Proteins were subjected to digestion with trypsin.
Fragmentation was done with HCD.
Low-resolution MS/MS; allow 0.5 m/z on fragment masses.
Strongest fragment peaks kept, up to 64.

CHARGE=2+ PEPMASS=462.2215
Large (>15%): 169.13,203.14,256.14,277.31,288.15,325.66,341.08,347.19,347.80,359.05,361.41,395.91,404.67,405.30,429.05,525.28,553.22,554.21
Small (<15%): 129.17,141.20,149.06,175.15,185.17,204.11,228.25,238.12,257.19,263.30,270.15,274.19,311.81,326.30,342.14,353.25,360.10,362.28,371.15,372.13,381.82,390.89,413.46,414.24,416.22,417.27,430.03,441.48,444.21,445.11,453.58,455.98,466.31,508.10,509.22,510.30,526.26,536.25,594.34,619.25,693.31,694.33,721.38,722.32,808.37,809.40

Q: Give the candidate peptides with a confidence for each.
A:
1. RDSGHPASP | almost certain

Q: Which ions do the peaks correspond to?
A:
553.22 → b5
361.41 → b7 2+
554.21 → b5 isotope
277.31 → b5 2+
359.05 → b3
341.08 → b3-H2O
203.14 → y2
256.14 → y3-H2O
404.67 → b8 2+
325.66 → b6 2+
371.15 → y4
416.22 → b4
721.38 → b7
129.17 → a1
353.25 → y4-H2O
360.10 → b3 isotope
536.25 → b5-NH3
508.10 → y5
808.37 → b8
417.27 → b4 isotope
274.19 → y3

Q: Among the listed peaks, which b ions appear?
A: b3, b4, b5, b6, b7 and b8.

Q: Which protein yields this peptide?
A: Major seminal plasma glycoprotein PSP-I (P35495), residues 114 to 122; number of other genes with the same peptide: 3.

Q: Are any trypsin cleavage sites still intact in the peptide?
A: The missed-cleavage count is 1, with no cut after R1.

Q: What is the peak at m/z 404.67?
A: m/z 404.67 is identified as b8 2+, representing the first 8 residues (RDSGHPAS), charge 2+.